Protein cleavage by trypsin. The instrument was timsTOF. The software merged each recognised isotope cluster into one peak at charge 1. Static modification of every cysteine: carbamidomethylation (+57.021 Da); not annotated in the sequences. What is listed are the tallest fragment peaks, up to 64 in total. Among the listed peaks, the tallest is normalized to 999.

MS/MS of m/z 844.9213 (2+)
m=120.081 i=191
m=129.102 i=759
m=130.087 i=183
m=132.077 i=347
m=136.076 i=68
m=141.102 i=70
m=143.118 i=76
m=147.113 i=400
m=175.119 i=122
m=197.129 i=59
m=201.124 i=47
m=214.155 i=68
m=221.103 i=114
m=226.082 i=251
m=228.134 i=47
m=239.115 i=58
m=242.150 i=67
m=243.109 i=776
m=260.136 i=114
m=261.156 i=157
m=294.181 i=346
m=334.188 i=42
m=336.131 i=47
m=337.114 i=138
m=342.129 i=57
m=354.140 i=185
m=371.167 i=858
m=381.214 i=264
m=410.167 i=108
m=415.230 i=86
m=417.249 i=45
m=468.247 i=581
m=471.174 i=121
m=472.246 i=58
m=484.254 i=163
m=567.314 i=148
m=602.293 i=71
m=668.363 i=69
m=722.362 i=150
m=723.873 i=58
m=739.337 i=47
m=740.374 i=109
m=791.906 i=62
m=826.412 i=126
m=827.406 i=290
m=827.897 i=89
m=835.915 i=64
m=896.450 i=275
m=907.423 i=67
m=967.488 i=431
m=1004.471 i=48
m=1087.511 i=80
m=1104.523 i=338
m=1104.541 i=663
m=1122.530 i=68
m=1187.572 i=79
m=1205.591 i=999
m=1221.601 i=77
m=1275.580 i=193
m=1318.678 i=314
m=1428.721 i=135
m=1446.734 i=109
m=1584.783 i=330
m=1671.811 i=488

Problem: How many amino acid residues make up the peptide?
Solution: Residue count: 15.

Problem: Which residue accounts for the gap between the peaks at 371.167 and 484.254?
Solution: Gap: 113.087 | Match: leucine or isoleucine (L/I) | Residue mass: 113.084

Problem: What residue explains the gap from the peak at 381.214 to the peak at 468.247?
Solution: Observed difference: 87.033. Matching residue: serine (S). Residue mass: 87.032.

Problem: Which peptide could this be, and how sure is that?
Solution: NQQITHANNTVSSFK (near certain)

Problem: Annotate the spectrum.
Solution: [(147.113, "y1"), (294.181, "y2"), (381.214, "y3"), (468.247, "y4"), (567.314, "y5"), (668.363, "y6"), (896.450, "y8"), (967.488, "y9"), (1104.541, "y10"), (1205.591, "y11"), (1318.678, "y12"), (1446.734, "y13"), (723.873, "y13(2+)"), (243.109, "b2"), (371.167, "b3"), (484.254, "b4"), (722.362, "b6"), (1122.530, "b10"), (1221.601, "b11"), (129.102, "y1-H2O"), (130.087, "y1-NH3"), (1087.511, "y10-NH3"), (1187.572, "y11-H2O"), (1428.721, "y13-H2O"), (226.082, "b2-NH3"), (354.140, "b3-NH3"), (1104.523, "b10-H2O"), (602.293, "b11-H2O(2+)"), (835.915, "prec-H2O(2+)"), (201.124, "int(TV)"), (214.155, "int(QI-CO)"), (221.103, "int(TH-H2O)"), (239.115, "int(TH)"), (242.150, "int(QI)"), (120.081, "imm(F)")]